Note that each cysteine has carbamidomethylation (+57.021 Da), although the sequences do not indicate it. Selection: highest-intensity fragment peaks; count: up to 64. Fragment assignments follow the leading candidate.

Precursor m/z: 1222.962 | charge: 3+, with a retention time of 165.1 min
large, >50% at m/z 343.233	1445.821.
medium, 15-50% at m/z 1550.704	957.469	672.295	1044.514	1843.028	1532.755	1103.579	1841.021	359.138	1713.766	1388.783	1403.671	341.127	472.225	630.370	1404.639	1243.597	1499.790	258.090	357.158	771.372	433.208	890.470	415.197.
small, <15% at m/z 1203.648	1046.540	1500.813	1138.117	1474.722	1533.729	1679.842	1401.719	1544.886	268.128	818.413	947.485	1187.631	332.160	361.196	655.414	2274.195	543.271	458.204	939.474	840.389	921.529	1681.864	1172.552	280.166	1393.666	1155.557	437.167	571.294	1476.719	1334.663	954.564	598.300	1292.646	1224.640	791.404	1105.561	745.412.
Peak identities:
- 343.233: y3
- 1445.821: y15
- 957.469: b9
- 359.138: internal PCT
- 1388.783: y14
- 341.127: internal PCT-H2O
- 472.225: internal PCTL
- 357.158: b3
- 771.372: b7
- 433.208: internal TPSF
- 1544.886: y16
- 332.160: internal PSF
- 655.414: y7
- 458.204: b4
- 939.474: b9-H2O
- 840.389: b8-H2O
- 921.529: y19++
- 437.167: internal DGYT
- 571.294: b5
- 954.564: y10
Interpretation: VPCTLAESVDGYTPSFTPTVVGPHTVAVEVGGVPVK
How sure: probable, 90%
Formula: C165H260N40O52S
Bond coverage: 12 of 35
Observed mass: 3665.864 Da

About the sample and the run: Species of origin: Schistosoma mansoni. Experimental condition: material: male head; time: adult, 45 days after mouse infection; sex: male. The proteins underwent trypsin digestion.